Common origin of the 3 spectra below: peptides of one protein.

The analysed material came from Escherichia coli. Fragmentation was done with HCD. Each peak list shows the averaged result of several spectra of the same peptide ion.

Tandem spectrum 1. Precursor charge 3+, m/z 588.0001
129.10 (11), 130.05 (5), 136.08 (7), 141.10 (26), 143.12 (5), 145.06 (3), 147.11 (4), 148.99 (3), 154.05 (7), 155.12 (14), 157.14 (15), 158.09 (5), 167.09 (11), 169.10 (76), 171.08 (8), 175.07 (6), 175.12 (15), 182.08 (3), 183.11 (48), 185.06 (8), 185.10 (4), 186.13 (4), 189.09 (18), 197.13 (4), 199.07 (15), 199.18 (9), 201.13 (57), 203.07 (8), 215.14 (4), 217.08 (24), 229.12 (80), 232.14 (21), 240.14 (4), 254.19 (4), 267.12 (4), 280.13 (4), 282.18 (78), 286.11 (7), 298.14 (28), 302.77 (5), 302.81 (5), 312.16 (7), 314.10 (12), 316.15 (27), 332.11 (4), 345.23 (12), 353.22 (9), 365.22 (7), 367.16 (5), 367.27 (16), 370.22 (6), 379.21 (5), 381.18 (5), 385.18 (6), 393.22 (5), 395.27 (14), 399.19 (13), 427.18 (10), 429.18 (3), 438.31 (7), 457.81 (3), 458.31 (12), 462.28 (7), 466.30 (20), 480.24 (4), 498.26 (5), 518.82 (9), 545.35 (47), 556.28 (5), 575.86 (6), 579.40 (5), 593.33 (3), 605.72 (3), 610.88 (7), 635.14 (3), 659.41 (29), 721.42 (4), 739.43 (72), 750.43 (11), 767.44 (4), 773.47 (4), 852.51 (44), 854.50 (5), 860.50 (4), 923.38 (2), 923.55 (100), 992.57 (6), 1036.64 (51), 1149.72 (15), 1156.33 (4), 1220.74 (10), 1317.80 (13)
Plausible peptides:
1) LDSEPALIALH(cam)SLLGR	0.99
Matched peaks: 923.55: y8 | 229.12: b2 | 282.18: PAL internal | 169.10: PA internal | 739.43: y6 | 201.13: a2 | 1036.64: y9 | 545.35: y5 | 852.51: y7 | 659.41: y12²⁺ | 298.14: b3-H2O | 316.15: b3 | 141.10: PA-CO internal | 217.08: SE internal | 232.14: y2 | 466.30: PALIA internal | 189.09: SE-CO internal | 1149.72: y10 | 175.12: y1 | 199.07: SE-H2O internal | 395.27: PALI internal | 1317.80: y12 | 314.10: DSE-H2O internal | 345.23: y3 | 458.31: y4 | 427.18: b4-H2O | 1220.74: y11 | 518.82: y9²⁺ | 185.06: DS-H2O internal | 203.07: DS internal | 462.28: y8²⁺ | 610.88: y11²⁺ | 385.18: SEPA internal | 370.22: y6²⁺ | 175.07: DS-CO internal | 158.09: y1-NH3 | 379.21: ALH(cam) internal | 579.40: PALIAL internal | 721.42: y6-H2O | 332.11: DSE internal | 767.44: y14²⁺

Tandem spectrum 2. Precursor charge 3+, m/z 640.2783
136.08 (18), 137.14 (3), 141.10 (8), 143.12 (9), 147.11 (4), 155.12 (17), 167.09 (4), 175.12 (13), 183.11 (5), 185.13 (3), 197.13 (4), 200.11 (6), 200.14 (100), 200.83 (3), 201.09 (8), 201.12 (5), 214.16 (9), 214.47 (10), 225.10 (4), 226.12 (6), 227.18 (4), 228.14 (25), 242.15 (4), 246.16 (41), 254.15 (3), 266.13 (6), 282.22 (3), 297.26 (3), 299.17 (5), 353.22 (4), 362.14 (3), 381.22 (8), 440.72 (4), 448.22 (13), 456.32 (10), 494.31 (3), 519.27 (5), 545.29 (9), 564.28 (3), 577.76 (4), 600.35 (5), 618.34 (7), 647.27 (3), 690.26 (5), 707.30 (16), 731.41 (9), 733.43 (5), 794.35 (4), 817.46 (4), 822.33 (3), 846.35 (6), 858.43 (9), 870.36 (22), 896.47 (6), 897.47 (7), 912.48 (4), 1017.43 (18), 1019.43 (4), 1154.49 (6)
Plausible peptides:
1) (cam)-GLAEYSSHFYGSDSDAR	0.99
Matched peaks: 200.14: a2 | 246.16: y2 | 228.14: b2 | 870.36: y8 | 136.08: immonium Y | 1017.43: y9 | 707.30: y7 | 448.22: y4 | 175.12: y1 | 201.09: AE internal | 846.35: y15²⁺ | 1154.49: y10 | 299.17: b3 | 577.76: y10²⁺ | 225.10: SH internal | 185.13: LA internal

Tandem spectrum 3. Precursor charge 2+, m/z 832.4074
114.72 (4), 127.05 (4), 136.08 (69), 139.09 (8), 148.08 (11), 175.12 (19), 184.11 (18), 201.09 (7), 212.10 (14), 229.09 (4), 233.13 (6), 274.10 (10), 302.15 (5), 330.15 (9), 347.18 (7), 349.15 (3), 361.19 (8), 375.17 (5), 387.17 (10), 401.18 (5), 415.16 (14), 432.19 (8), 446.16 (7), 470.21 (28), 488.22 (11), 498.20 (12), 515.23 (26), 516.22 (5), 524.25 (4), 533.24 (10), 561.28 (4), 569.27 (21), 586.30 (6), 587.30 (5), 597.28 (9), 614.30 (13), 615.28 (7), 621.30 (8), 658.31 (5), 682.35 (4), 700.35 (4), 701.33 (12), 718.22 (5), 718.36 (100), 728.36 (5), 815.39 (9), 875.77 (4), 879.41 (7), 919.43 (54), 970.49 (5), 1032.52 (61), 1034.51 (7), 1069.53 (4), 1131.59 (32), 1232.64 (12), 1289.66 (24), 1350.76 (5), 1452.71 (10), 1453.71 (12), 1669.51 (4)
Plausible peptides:
1) (cam)-GPYGTVLSNPPYGER	0.99
Matched peaks: 718.36: y6 | 136.08: immonium Y | 1032.52: y9 | 919.43: y8 | 1131.59: y10 | 515.23: b5-H2O | 1289.66: y12 | 175.12: y1 | 184.11: a2 | 212.10: b2 | 614.30: b6-H2O | 1232.64: y11 | 701.33: y6-NH3 | 1453.71: y13 iso1 | 1452.71: y13 | 533.24: b5 | 815.39: y7-NH3 | 621.30: y5 | 361.19: y3 | 432.19: b4 | 347.18: a3 | 375.17: b3 | 524.25: y4 | 700.35: y6-H2O

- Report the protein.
  Ribosomal RNA large subunit methyltransferase K/L (rlmL, P75864).

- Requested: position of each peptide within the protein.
  GLAEYSSHFYGSDSDAR (250-266), GPYGTVLSNPPYGER (301-315), LDSEPALIALHSLLGR (316-331).

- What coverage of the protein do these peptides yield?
  That is 48 of 702 residues, so 7%.